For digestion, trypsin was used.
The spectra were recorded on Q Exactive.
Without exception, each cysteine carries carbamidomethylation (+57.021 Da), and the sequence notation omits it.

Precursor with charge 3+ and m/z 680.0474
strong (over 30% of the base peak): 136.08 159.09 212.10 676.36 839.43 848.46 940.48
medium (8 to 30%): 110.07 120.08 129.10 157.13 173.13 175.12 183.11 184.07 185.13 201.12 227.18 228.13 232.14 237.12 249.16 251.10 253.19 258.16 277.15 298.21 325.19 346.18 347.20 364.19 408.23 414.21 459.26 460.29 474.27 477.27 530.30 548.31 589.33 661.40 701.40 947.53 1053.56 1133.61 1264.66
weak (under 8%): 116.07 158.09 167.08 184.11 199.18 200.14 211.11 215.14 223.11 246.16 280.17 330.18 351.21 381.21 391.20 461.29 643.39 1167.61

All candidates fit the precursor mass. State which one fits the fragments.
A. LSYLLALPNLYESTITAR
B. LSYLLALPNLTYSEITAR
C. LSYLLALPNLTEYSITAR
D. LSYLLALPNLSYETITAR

B fits best.

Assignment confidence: probable, 95%
Peak labels: 136.08 immonium Y, 157.13 int LA-CO, 158.09 y1-NH3, 173.13 a2, 175.12 y1, 183.11 b2-H2O, 184.11 int PN-CO, 185.13 int LA, 199.18 int LL-CO, 200.14 int NL-CO, 201.12 b2, 212.10 int PN, 215.14 int LT, 223.11 int SY-CO, 227.18 int LL, 228.13 int NL, 246.16 y2, 249.16 int YL-CO, 251.10 int SY, 277.15 int YL, 298.21 int LLA, 325.19 int LPN, 330.18 y3-NH3, 346.18 b3-H2O, 347.20 y3, 364.19 b3, 459.26 b4-H2O, 460.29 y4, 477.27 b4, 589.33 y5, 643.39 b6-H2O, 661.40 b6, 676.36 y6, 839.43 y7, 940.48 y8, 1053.56 y9, 1167.61 y10, 1264.66 y11